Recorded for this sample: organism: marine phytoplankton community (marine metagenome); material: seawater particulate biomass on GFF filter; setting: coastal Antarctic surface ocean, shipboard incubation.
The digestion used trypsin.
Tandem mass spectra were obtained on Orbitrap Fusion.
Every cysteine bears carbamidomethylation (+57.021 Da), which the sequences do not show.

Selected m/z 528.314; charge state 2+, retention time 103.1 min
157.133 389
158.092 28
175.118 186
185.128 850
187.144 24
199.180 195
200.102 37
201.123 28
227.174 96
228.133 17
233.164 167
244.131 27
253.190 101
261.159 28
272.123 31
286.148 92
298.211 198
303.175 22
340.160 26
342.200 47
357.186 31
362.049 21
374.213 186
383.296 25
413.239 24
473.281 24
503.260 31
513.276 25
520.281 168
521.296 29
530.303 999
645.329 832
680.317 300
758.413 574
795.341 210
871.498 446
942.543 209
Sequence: IALLDGVAQR
Confidence: 0.99
Modifications: none | Elemental formula: C46H82N14O14 | Theoretical neutral mass: 1054.6135 Da | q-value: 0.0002 | Observed mass: 1054.613 Da | Stretches of unproven order: I1-A2
Marked peaks:
y5+	530.303
b2+	185.128
y6+	645.329
y7+	758.413
y8+	871.498
a2+	157.133
b3+	298.211
internal LL-CO	199.180
y3+	374.213
y1+	175.118
internal LL	227.174
y2-NH3+	286.148
internal LLD	342.200
internal AQ	200.102
internal DGV	272.123
y3-NH3+	357.186
y1-NH3+	158.092
y5-NH3+	513.276
y4+	473.281
internal ALLD	413.239
y2+	303.175
internal GVA	228.133